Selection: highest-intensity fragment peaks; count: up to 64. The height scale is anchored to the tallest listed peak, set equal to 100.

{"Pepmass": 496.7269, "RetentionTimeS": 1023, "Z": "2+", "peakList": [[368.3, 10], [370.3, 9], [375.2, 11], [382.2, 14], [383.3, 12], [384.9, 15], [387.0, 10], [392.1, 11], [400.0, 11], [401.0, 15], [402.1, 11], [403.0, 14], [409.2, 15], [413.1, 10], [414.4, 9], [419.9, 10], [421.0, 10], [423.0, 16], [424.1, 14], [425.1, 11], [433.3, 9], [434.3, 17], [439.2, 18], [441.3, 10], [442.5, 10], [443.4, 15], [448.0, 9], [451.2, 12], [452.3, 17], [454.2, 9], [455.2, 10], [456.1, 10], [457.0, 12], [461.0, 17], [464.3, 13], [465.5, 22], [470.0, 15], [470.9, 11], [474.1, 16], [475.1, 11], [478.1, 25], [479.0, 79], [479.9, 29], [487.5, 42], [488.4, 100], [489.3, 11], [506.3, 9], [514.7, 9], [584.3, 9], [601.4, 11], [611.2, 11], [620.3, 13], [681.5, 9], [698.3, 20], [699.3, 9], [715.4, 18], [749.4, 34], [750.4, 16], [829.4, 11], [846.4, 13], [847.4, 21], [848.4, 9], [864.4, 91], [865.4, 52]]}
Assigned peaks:
392.1: y3
506.3: y4
620.3: y5
749.4: y6
864.4: y7
601.4: b5
715.4: b6
846.4: b7
584.3: b5-NH3
698.3: b6-NH3
699.3: b6-NH3 isotope
750.4: y6 isotope
865.4: y7 isotope
Candidate peptides:
#1 KDENNNMK | 0.99
Modified residues: none | Molecular formula: C38H65N13O16S | Monoisotopic mass: 991.4393 Da | Precursor error: -0.0 ppm | Cleavages seen: 7 of 7 | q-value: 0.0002 | Order taken from the database: none

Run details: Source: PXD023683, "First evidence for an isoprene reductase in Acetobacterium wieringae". Sample conditions: organism: enrichment culture (Acetobacterium wieringae and Comamonas sp.); material: cells; medium: H2/bicarbonate minimal medium; treatment: no isoprene; time: 10 days. Peptides were produced with trypsin as the protease. Tandem mass spectra were obtained on Orbitrap Fusion Lumos by means of HCD fragmentation. Fragment masses are of low resolution, good to about 0.5 m/z.